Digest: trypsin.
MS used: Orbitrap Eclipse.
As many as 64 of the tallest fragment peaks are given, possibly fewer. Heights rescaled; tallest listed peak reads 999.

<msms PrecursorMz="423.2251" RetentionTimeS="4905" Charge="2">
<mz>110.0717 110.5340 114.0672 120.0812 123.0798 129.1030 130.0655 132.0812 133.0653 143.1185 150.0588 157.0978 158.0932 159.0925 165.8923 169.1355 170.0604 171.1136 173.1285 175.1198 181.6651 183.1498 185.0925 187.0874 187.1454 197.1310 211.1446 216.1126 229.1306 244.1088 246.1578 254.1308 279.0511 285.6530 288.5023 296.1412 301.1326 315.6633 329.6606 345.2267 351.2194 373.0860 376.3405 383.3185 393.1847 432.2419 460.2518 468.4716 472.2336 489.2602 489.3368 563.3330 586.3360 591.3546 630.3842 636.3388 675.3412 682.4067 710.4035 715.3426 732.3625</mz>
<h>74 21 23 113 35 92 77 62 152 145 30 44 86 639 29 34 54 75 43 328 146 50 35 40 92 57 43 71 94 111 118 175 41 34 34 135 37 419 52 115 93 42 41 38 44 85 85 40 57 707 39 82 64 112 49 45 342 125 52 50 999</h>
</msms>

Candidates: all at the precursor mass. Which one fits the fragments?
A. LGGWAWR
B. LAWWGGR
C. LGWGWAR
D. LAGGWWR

C
Count of matched b and y ions: 5 for A, 2 for B, 7 for C and 2 for D.

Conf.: confident, 99%
Peak annotations: 143.1185 (a2) | 158.0932 (y1-17) | 159.0925 (immonium W) | 171.1136 (b2) | 175.1198 (y1) | 216.1126 (int. GW-28) | 229.1306 (y2-17) | 244.1088 (int. GW) | 246.1578 (y2) | 301.1326 (int. GWG) | 329.6606 (y5-17^2+) | 432.2419 (y3) | 472.2336 (y4-17) | 489.2602 (y4) | 675.3412 (y5) | 715.3426 (y6-17) | 732.3625 (y6)